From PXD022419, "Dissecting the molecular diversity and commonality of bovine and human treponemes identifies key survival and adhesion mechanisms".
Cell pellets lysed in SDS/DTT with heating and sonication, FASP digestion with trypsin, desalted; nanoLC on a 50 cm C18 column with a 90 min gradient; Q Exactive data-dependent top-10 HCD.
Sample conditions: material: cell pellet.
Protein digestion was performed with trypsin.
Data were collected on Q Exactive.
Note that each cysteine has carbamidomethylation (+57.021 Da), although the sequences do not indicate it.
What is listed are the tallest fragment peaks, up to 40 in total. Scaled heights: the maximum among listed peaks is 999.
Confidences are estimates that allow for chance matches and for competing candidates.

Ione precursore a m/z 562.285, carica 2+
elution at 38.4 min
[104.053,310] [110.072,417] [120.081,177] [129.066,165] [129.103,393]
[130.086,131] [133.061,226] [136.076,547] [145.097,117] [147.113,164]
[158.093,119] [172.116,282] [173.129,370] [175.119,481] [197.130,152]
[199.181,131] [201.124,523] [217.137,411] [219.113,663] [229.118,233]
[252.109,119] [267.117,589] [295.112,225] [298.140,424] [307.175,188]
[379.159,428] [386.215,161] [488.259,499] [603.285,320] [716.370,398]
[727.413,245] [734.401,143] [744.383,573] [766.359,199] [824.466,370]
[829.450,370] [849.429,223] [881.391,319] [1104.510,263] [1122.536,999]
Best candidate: YMIIDGQQR (0.99)
Mods: none | Molecular formula: C48H78N14O15S | Matched intensity: 30% | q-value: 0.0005 | Order not fixed by the main ion series: Y1-M2, G6-Q8
Identified fragments:
immonium M: 104.053
immonium Y: 136.076
y1-17: 158.093
y1: 175.119
a2: 267.117
b2: 295.112
y4: 488.259
y5: 603.285
y6: 716.370
y7: 829.450